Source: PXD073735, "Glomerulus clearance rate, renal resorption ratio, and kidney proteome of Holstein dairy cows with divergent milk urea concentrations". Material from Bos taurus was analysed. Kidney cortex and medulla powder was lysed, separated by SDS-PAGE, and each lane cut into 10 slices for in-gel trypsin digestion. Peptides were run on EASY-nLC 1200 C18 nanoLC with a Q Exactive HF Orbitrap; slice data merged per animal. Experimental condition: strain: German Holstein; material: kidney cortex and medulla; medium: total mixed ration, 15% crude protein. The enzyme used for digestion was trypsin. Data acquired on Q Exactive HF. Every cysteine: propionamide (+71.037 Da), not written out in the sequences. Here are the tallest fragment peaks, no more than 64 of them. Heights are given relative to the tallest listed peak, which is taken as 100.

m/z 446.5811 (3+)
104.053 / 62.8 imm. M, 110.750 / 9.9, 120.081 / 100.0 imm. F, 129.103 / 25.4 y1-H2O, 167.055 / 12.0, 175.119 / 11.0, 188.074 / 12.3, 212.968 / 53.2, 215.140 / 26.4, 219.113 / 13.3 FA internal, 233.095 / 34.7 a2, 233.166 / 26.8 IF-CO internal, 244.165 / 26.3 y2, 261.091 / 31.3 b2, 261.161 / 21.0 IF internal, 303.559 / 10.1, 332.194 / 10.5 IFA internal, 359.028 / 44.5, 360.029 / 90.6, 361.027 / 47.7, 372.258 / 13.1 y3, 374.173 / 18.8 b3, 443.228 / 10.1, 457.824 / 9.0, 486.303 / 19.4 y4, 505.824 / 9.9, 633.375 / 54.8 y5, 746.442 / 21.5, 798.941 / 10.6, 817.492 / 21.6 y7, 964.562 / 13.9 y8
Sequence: MEIFALFNKPK
ID confidence: 0.99
Modifications: none | Chemical formula: C64H100N14O15S | Calculated mass: 1336.7213 Da | Mass error: +0.1 ppm | Matched intensity: 57% | Bond coverage: 7 of 10 | Protein's organism: Bos taurus | Neutral mass: 1336.721 Da | Residues the ladder does not order: M1-E2, A5-L6, P10-K11